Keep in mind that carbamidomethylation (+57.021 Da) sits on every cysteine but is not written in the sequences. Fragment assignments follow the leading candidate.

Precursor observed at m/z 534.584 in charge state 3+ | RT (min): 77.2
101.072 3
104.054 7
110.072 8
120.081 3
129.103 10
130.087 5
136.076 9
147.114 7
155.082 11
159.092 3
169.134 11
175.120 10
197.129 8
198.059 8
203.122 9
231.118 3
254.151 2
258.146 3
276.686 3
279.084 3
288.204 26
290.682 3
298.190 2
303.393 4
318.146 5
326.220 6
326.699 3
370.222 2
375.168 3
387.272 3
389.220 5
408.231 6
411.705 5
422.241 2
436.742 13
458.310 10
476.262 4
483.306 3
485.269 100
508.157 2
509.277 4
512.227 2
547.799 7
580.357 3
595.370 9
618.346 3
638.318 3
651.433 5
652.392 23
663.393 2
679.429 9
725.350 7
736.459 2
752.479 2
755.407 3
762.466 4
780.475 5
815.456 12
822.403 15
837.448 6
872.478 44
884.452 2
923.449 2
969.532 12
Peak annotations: 129.10 (y1-H2O), 110.07 (Imm-H), 147.11 (y1), 104.05 (Imm-M), 547.80 (y10^2+), 130.09 (y1-NH3), 755.41 (y7), 618.35 (y6), 258.15 (y2-H2O), 279.08 (b2), 884.45 (y8), 508.16 (b4)
Leading candidate: M(ox)MNDPLEHATGIEK
Assignment confidence: 45%
Competing matches: MM(ox)NDPLEHATGIEK, 40%
These differ only in where the modification sits.
Source protein: RH49324p (COX5B, Q86NN8) | Protein's organism: Drosophila melanogaster | Neutral mass: 1600.730 Da
Probably mixed in: VGGRIPVTPSESFQK, 3+, precursor 534.63. Ions: 370.22 (b4), 422.24 (y3), 483.31 (b5), 509.28 (y4), 580.36 (b6), 638.32 (y5), 679.43 (b7), 725.35 (y6), 780.48 (b8), 822.40 (y7), 923.45 (y8)

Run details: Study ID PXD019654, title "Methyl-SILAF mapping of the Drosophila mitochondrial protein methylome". Sample organism: Drosophila melanogaster. Digestion was done with trypsin. Method used for fragmentation: HCD.